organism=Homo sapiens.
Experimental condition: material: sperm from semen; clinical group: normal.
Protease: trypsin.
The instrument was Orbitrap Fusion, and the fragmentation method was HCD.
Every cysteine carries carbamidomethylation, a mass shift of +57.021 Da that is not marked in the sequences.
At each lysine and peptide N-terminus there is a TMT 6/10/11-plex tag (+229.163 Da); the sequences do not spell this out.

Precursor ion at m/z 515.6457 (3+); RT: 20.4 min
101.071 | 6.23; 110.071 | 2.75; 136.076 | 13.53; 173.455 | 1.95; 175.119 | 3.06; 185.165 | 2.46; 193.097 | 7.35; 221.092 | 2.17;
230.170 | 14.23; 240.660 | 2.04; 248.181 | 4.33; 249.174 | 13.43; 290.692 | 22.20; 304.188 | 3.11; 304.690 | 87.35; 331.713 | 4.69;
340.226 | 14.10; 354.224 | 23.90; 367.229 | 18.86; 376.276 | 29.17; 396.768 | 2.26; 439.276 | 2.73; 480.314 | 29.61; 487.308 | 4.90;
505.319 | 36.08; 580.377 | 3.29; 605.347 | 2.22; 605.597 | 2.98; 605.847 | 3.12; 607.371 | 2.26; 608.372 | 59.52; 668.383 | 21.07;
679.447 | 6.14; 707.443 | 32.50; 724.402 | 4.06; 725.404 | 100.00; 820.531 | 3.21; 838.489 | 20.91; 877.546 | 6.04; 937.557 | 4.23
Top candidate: HLQVIGYEK (confidence 99%)
Modified residues: only the fixed ones | Formula: C66[13C]8H119N15[15N]2O18 | Monoisotopic mass: 1543.9128 Da | Precursor error: +1.6 ppm | Cleavages seen: 8 of 8 | Protein: Serine protease 58 (PRSS58, Q8IYP2) | Position in protein: 78-86 | Taxon: Homo sapiens
Annotation:
376.276	y1
505.319	y2
668.383	y3
725.404	y4
838.489	y5
937.557	y6
367.229	b1
480.314	b2
240.660	b2++
608.372	b3
304.690	b3++
707.443	b4
354.224	b4++
820.531	b5
877.546	b6
439.276	b6++
487.308	y2-H2O
580.377	a3
679.447	a4
193.097	int(GY-CO)
221.092	int(GY)
101.071	imm(Q)
110.071	imm(H)
136.076	imm(Y)
230.170	whole tag